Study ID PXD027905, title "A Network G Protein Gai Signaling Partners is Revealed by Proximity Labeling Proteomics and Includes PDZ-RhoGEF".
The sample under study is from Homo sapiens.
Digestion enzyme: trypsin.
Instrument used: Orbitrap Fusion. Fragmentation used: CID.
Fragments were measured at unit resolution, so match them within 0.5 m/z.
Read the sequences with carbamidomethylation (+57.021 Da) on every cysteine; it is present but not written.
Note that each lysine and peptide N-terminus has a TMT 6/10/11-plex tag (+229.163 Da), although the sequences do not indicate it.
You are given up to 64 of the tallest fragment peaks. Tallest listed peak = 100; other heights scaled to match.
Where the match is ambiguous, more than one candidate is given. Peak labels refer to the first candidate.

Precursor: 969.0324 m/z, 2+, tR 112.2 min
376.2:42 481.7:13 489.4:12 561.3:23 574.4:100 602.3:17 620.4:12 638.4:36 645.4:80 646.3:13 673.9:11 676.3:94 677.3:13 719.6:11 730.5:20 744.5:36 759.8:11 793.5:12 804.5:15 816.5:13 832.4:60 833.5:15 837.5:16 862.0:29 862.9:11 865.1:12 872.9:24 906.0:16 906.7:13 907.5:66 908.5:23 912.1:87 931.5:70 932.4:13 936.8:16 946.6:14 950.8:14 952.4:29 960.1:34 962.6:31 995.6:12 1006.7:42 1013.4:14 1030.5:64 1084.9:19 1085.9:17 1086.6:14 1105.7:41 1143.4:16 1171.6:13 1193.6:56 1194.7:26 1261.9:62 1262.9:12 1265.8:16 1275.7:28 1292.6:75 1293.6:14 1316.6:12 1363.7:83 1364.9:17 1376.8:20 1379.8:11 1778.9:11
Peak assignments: 376.2 is y1 +K, 574.4 is y3 +PT, 645.4 is y4 +A, 744.5 is y5 +V, 907.5 is y6 +Y, 1006.7 is y7 +V, 1105.7 is y8 +V, 1261.9 is y10 +GV, 1376.8 is y11 +D, 561.3 is b3 +ESD, 676.3 is b4 +D, 832.4 is b6 +GV, 931.5 is b7 +V, 1030.5 is b8 +V, 1193.6 is b9 +Y, 1292.6 is b10 +V, 1363.7 is b11 +A, 960.1 is p-H2O 2+, 646.3 is y4 iso1, 677.3 is b4 iso1, 833.5 is b6 iso1, 908.5 is y6 iso1, 932.4 is b7 iso1, 1194.7 is b9 iso1, 1262.9 is y10 iso1, 1293.6 is b10 iso1, 1364.9 is b11 iso1
Proposed sequence: ESDDGVVVYVAPTK [99%]
Mass error: -2.9 ppm
Explained intensity: 64%
Bond coverage: 9 of 13
Source protein: Probable ATP-dependent RNA helicase DDX60 (DDX60, Q8IY21)
Residues: 805-818